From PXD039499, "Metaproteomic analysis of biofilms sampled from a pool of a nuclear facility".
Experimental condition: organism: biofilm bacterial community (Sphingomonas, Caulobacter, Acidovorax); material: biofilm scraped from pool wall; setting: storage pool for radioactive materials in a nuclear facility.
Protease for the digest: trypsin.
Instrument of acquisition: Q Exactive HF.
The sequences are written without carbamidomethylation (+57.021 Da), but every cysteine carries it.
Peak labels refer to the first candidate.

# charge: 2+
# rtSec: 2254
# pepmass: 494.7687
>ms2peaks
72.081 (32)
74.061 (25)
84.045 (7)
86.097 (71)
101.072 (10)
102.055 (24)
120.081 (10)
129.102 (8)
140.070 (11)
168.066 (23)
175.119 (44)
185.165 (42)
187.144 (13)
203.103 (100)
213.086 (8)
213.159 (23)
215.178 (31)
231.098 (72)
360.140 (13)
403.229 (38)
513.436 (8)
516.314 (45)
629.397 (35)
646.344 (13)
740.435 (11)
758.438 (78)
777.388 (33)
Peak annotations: {"175.119": "y1 +R", "403.229": "y3 +LD", "516.314": "y4 +L", "629.397": "y5 +L", "758.438": "y6 +E", "231.098": "b2 +TE", "360.140": "b3 +E", "740.435": "y6-H2O", "213.086": "b2-H2O", "74.061": "a1", "203.103": "a2", "84.045": "imm. E-H2O", "86.097": "imm. L/I", "102.055": "imm. E"}
Leading candidate: TEELLLDR, 99%
Calculated mass: 987.5237 Da; Precursor error: -0.8 ppm; Matched intensity: 69%; Observed mass: 987.523 Da; Order not shown by the fragments: T1-E2, L6-D7